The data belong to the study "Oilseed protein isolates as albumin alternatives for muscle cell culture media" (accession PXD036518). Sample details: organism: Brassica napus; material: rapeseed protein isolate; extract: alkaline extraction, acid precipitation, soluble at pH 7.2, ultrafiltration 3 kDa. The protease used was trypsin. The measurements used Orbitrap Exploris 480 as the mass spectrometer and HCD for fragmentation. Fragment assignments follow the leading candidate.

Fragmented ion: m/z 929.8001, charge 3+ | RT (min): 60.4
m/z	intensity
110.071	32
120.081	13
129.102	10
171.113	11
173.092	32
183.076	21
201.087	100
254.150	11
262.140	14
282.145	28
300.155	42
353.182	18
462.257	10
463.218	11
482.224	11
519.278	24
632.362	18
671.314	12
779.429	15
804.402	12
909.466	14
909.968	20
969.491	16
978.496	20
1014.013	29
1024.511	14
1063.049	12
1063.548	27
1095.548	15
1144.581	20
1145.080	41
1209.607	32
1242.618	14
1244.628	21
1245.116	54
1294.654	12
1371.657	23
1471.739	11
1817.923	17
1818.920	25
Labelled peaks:
262.140 → y(2)
462.257 → y(4)
519.278 → y(5)
632.362 → y(6)
779.429 → y(7)
1024.511 → y(9)
1095.548 → y(10)
1242.618 → y(11)
1371.657 → y(12)
804.402 → y(14)++
1817.923 → y(16)
909.466 → y(16)++
1063.049 → y(19)++
1144.581 → y(20)++
1244.628 → y(22)++
201.087 → b(2)
300.155 → b(3)
129.102 → y(1)-H2O
969.491 → y(17)-NH3++
183.076 → b(2)-H2O
282.145 → b(3)-H2O
353.182 → b(4)-H2O
482.224 → b(5)-H2O
173.092 → a(2)
171.113 → int AV
463.218 → int VAEY
110.071 → immonium H
120.081 → immonium F
909.968 → y(16)++ isotope
1063.548 → y(19)++ isotope
1145.080 → y(20)++ isotope
1818.920 → y(16) isotope
Shortlist:
1) EAVAEYVAHPIHVEFANMFLGSLDK: leaning, 70%
2) EAVAEYVAHPLHVEFANMFLGSLDK: doubtful, 30%
Neutral mass: 2786.378 Da